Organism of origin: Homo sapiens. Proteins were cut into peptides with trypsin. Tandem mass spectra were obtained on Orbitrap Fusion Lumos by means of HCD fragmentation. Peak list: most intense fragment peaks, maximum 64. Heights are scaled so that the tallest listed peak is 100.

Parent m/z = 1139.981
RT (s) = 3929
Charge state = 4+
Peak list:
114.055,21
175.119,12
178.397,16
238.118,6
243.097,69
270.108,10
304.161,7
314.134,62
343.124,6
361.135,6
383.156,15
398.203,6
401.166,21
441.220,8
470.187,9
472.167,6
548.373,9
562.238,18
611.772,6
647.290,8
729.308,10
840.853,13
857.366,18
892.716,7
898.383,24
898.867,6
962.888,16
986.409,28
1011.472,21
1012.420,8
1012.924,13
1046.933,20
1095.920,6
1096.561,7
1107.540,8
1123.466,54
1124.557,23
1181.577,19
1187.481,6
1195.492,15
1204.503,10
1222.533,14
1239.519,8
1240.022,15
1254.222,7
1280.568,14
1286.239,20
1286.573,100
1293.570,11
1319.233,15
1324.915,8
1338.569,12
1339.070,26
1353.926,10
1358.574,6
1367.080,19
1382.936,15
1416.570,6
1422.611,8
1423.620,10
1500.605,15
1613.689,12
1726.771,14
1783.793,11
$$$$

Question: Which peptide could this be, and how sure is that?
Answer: (ac)-AEASSDPGAEEREELLGPTAQWS(ph)VEDEEEAVHEQC(cam)QHER (prob. 99%)

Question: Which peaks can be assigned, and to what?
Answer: 114.055 b1, 175.119 y1, 243.097 b2, 270.108 int. DPG, 304.161 y2, 314.134 b3, 361.135 int. ASSD, 383.156 b4-H2O, 398.203 int. PTAQ, 401.166 b4, 441.220 y3, 470.187 b5-H2O, 562.238 y8^2, 611.772 y9^2, 647.290 y10^2, 729.308 y5, 840.853 y13^2, 857.366 y6, 962.888 y15^2, 986.409 y7, 1012.420 y16^2, 1012.924 y16^2+i, 1046.933 y17-H3PO4^2, 1095.920 y17^2, 1123.466 y8, 1222.533 y9, 1239.519 y20-H3PO4^2, 1240.022 y20-H3PO4^2+i, 1293.570 y10, 1338.569 y22-H3PO4^2, 1339.070 y22-H3PO4^2+i, 1367.080 y23-H3PO4^2, 1422.611 y11, 1423.620 y24-H3PO4^2, 1500.605 b14, 1613.689 b15, 1726.771 b16, 1783.793 b17

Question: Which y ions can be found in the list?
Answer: y1, y2, y3, y5, y6, y7, y8, y9, y10, y11, y13, y15, y16 and y17.

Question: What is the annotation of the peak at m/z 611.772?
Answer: m/z 611.772 represents y9^2, namely the last 9 residues (VHEQCQHER), charge 2+.

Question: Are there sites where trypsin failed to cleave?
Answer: 1 altogether: after R12.